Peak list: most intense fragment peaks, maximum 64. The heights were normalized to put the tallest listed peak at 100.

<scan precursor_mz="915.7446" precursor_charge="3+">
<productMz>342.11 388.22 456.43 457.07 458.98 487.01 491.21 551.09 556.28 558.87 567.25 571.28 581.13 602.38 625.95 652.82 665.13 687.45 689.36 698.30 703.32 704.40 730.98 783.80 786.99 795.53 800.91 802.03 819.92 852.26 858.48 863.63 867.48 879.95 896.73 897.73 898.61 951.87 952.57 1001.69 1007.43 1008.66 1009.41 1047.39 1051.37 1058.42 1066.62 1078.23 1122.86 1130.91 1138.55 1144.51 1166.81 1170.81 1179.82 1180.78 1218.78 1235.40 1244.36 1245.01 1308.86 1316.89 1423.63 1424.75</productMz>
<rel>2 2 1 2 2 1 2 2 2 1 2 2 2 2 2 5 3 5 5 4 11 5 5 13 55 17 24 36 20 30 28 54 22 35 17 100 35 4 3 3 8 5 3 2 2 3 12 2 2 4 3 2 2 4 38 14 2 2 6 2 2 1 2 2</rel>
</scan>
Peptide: EEEPENN(+0.98)TVIEGVKEESQPDENTK (confidence 0.60) / EEEPEN(+0.98)NTVIEGVKEESQPDENTK (confidence 0.35)
Protein: SWI/SNF complex subunit SWI3 (SWI3, P32591)
Position in protein: 169-192
Taxon: Saccharomyces cerevisiae
Observed mass: 2744.212 Da
Assignments for the first candidate: y6 at 703.32; y9 at 1047.39; y11^2+ at 652.82; y13^2+ at 730.98; y14^2+ at 795.53; y15^2+ at 852.26; y17^2+ at 951.87; y19^2+ at 1066.62; y20^2+ at 1130.91; y21^2+ at 1179.82; y21^3+ at 786.99; y22^2+ at 1244.36; b3 at 388.22; b10-H2O at 1138.55; b13-H2O at 1423.63; y6 isotope at 704.40; b13-H2O isotope at 1424.75

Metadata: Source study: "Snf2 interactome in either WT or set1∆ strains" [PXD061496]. The material is from Saccharomyces cerevisiae. Digest: trypsin. The mass spectrometer used for acquisition was Orbitrap Fusion. Low-resolution MS/MS; allow 0.5 m/z on fragment masses.